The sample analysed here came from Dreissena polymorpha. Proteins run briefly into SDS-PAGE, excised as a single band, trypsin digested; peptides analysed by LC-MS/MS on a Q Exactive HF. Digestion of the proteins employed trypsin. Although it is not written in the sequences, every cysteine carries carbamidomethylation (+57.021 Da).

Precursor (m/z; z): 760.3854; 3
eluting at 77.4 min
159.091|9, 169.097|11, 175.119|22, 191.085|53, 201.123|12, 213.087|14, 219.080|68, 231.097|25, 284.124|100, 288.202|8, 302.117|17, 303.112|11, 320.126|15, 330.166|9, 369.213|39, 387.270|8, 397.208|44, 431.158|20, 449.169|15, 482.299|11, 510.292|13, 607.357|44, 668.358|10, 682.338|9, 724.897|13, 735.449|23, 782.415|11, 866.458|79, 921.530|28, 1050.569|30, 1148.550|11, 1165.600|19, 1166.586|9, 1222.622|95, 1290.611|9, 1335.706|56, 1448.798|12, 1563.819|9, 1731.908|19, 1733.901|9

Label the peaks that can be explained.
PAD internal (284.124), y10 (1222.622), y15²⁺ (866.458), b2 (219.080), y11 (1335.706), a2 (191.085), EVPA internal (397.208), y5 (607.357), y8 (1050.569), y7 (921.530), TE internal (231.097), y6 (735.449), y1 (175.119), b4-H2O (431.158), y9 (1165.600), y15 (1731.908), b3-H2O (302.117), b3 (320.126), b4 (449.169), TE-H2O internal (213.087), PADIL internal (510.292), y12²⁺ (724.897), y12 (1448.798), y13²⁺ (782.415), PA internal (169.097), y11²⁺ (668.358), y13 (1563.819), immonium W (159.091), TEV internal (330.166), y3 (387.270), y2 (288.202)

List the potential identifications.
M[+15.9949]ATEVPADILGDEWKGYVLR, 99%

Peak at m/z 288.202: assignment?
mz=288.202; ion=y2; description=the last 2 residues (LR), charge 1+

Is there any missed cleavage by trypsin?
n = 1; after K15.